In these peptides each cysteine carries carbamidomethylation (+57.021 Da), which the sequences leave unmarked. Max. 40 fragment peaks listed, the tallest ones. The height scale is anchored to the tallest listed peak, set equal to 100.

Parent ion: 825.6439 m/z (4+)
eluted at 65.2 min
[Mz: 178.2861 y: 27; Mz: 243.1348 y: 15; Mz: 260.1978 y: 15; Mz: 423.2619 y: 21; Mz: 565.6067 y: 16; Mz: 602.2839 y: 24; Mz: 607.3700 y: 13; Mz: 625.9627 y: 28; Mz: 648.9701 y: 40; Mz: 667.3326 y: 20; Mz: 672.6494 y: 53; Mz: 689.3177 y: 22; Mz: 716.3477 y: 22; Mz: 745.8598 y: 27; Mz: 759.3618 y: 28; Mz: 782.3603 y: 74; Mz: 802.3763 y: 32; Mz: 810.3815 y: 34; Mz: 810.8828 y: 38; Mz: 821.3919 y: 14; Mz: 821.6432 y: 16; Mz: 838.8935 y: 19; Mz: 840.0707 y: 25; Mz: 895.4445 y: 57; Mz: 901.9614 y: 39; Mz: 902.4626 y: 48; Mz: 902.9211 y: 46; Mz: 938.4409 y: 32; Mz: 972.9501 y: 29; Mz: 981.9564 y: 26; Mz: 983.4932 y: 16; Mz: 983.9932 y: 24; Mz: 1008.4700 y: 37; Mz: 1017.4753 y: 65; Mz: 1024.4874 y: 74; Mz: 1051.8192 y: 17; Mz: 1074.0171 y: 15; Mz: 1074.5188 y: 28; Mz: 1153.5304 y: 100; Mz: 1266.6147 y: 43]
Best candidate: DKHMTADAAAHEVIEGQASALEELDDEYLK
Match probability: 98%
Runners-up: none close
Molecular formula: C140H219N37O53S
Theoretical neutral mass: 3298.5300 Da
Precursor mass error: +5.0 ppm
Intensity explained: 79%
Cleavages seen: 16 of 29
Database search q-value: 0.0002
Fragment annotation: 260.1978 is y2; 423.2619 is y3; 667.3326 is y5; 782.3603 is y6; 895.4445 is y7; 1024.4874 is y8; 1153.5304 is y9; 1266.6147 is y10; 689.3177 is b13++; 745.8598 is b14++; 810.3815 is b15++; 838.8935 is b16++; 902.9211 is b17++; 602.2839 is b17+++; 938.4409 is b18++; 625.9627 is b18+++; 981.9564 is b19++; 1017.4753 is b20++; 1074.0171 is b21++; 716.3477 is b21+++; 759.3618 is b22+++; 802.3763 is b23+++; 840.0707 is b24+++; 1051.8192 is b29+++; 972.9501 is b19-H2O++; 1008.4700 is b20-H2O++; 821.3919 is prec-NH3++++; 243.1348 is internal IE; 810.8828 is b15++ isotope; 821.6432 is prec-NH3++++ isotope; 1074.5188 is b21++ isotope

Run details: Species sampled: Escherichia coli. Experimental condition: fraction: peptide SEC fraction 7. Protease for the digest: trypsin. Spectra were recorded on Orbitrap Fusion Lumos using HCD fragmentation.